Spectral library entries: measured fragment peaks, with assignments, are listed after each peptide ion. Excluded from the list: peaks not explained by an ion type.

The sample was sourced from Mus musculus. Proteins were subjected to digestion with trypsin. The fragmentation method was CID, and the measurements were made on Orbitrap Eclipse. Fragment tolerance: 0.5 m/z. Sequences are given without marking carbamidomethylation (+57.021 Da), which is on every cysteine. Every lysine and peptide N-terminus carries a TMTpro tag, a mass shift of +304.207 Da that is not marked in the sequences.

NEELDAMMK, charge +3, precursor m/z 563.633
357.33 6 y3^2
395.80 4 b4^2
450.31 3 y5^2
451.50 55 y1
453.36 15 b5^2
488.96 100 b6^2
554.40 32 b7^2
582.57 53 y2
619.99 38 b8^2
677.58 5 b3
713.65 12 y3
790.46 2 b4
905.66 5 b5
976.58 27 b6
977.59 4 b6 isotope
1107.71 5 b7
Chance of being right: 99%

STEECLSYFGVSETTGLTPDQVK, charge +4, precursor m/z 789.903
446.05 60 y5^2
451.51 80 y1
496.49 53 y6^2
550.73 25 y2
581.60 18 y8^2
631.98 15 y9^2
682.50 16 y10^2
747.25 30 y11^2
832.96 15 b12^2
868.62 19 y14^2
890.60 39 y5
891.56 16 y5 isotope
933.27 10 y15-H2O^2
941.98 21 y15^2
948.34 22 b14^2
989.83 52 b15-H2O^2
1018.04 17 b16-H2O^2
1024.56 17 b6
1083.99 100 b17^2
1093.53 10 b7-H2O
1111.70 11 b7
1134.09 26 b18^2
Chance of being right: 99%

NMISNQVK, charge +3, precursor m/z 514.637
339.90 3 y3^2
375.83 3 b4^2
396.94 3 y4^2
440.41 5 y5^2
451.46 100 y1
496.98 91 y6^2 or b6^2
546.59 97 b7^2
550.48 41 y2
663.64 24 b3
678.57 2 y3
750.52 7 b4
751.51 1 b4 isotope
864.66 3 b5
992.75 5 y6
Chance of being right: 99%